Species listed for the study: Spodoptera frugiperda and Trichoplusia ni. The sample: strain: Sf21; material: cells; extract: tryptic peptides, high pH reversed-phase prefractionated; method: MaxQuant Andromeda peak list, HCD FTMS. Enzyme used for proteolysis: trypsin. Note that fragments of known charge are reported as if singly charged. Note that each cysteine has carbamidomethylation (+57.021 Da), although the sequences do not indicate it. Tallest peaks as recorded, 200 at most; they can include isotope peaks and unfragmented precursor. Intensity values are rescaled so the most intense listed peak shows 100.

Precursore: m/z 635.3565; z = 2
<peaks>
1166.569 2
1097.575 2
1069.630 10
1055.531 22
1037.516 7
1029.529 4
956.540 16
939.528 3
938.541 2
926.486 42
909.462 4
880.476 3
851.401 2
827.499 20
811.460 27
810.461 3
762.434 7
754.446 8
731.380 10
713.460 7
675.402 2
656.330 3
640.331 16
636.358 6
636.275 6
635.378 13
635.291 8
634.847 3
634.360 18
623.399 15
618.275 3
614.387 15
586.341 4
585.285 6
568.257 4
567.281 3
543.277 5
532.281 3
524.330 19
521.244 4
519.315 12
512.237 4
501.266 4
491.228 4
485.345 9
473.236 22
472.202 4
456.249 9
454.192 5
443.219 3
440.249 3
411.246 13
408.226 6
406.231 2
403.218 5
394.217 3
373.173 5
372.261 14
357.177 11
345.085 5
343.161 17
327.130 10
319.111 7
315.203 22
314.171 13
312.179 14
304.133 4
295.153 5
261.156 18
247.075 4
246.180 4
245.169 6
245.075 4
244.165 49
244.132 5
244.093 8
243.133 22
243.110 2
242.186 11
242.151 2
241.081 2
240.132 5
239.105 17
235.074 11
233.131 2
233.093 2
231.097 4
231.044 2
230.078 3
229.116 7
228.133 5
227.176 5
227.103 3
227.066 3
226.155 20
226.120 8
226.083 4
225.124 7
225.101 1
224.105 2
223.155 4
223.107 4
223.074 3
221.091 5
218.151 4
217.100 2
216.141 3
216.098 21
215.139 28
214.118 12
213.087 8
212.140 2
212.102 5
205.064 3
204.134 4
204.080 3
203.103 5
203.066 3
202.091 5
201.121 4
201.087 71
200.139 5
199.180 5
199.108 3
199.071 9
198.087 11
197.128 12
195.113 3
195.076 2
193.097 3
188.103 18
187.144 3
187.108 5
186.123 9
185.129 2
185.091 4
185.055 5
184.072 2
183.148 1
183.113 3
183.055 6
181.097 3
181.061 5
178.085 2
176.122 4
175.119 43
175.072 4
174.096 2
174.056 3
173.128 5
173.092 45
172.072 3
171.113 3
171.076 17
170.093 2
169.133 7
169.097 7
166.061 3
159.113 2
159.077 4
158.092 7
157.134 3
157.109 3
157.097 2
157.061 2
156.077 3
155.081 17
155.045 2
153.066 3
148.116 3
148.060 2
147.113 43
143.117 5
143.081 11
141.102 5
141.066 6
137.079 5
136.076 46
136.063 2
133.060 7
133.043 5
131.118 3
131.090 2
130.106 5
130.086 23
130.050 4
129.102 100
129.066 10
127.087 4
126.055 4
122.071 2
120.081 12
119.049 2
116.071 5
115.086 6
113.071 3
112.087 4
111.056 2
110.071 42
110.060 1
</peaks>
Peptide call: AELENVELKPK, probability 50% / AELENVEIKPK, probability 50%
I/L variants: identical fragment masses.
Interpreted peaks (first sequence): y1-H2O at 129.102; y1-NH3 at 130.086; y1-H2O isotope at 130.106; y1-NH3 isotope at 131.090; y1 at 147.113; y1 isotope at 148.116; a2 at 173.092; a2 isotope at 174.096; b2 at 201.087; b2 isotope at 202.091; y2-H2O at 226.155; y2 at 244.165; y2 isotope at 245.169; b3 at 314.171; internal ENV at 343.161; internal LEN at 357.177; y3 at 372.261; b4 at 443.219; internal ENVE at 472.202; y4 at 485.345; y5 at 614.387; b6 at 656.330; y6 at 713.460; y7 at 827.499; y8-H2O at 938.541; y8 at 956.540; y9 at 1069.630